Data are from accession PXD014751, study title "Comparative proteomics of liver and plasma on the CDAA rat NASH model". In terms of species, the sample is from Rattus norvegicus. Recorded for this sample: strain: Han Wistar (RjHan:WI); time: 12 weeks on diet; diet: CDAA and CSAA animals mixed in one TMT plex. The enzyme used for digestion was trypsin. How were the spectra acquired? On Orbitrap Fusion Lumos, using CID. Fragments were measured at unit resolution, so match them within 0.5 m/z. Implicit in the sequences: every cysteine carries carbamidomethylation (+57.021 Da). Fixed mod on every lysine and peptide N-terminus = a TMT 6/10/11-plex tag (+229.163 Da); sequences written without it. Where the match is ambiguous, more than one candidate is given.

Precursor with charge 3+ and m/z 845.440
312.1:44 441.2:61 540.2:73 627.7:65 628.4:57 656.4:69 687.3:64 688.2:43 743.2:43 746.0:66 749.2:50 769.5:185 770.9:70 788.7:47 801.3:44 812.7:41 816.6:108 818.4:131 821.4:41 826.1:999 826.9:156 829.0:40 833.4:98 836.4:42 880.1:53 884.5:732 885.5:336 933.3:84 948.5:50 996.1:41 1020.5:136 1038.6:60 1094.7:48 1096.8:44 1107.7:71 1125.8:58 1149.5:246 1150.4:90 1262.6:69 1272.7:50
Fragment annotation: [(312.1, "y2"), (441.2, "y3"), (540.2, "y4"), (687.3, "y5"), (818.4, "y6"), (933.3, "y7"), (1020.5, "y8"), (1149.5, "y9"), (1262.6, "y10"), (826.1, "y14++"), (1096.8, "y19++"), (656.4, "b4"), (769.5, "b5"), (884.5, "b6"), (1038.6, "b8"), (1272.7, "b10"), (1107.7, "b9-H2O"), (885.5, "b6 isotope"), (1150.4, "y9 isotope")]
Peptide: ISLLLDPGSFLESDMFVEHR
Posterior probability: 99%
Modifications: only the fixed ones | Calculated monoisotopic mass: 2533.3090 Da | Share of listed intensity explained: 74% | Bonds covered: 14 of 19 | Protein match: Propionyl-CoA carboxylase beta chain, mitochondrial (Pccb, P07633) | Protein positions: 72-91